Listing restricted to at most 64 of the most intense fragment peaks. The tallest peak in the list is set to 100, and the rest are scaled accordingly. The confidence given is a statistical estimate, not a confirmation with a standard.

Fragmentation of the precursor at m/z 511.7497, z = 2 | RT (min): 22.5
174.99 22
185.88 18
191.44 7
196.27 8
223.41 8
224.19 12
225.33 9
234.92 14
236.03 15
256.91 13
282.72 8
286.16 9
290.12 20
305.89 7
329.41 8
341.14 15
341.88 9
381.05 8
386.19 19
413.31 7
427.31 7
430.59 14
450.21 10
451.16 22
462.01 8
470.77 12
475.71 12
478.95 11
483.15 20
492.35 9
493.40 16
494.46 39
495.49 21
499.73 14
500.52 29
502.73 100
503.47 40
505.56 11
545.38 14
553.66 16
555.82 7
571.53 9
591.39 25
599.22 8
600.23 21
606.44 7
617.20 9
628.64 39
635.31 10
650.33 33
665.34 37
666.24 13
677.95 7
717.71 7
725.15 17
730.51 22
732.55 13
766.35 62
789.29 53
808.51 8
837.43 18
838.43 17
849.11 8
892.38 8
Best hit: ANATFDIDR
ID confidence: 99%
Not ruled out: nothing close
Mods: none
Chemical formula: C43H67N13O16
Precursor mass error: +1.9 ppm
Intensity explained: 27%
Protein match: Adenylosuccinate lyase (C8U37_11340, A0A2T5IIG7)
Protein positions: 50-58
Organism: Trichococcus patagoniensis
Precursor neutral mass: 1021.485 Da
Order not fixed by the main ion series: A1-N2, F5-I7
What each peak is: y1 at 174.99; y2 at 290.12; y5 at 665.34; y6 at 766.35; y7 at 837.43; y3-NH3 at 386.19; b4-NH3 at 341.14; precursor-H2O^2 at 502.73; y5 iso1 at 666.24

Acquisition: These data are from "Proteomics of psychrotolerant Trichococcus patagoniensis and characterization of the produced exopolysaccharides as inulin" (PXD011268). Organism: Trichococcus patagoniensis. Sample details: strain: DSM 18806T; material: cells; treatment: growth at 30 °C; extract: French press lysate, in-gel tryptic digest; fraction: gel slice b. Cleaved with trypsin. Fragmentation was carried out by CID, with LTQ Orbitrap as the instrument. Fragment tolerance: 0.5 m/z.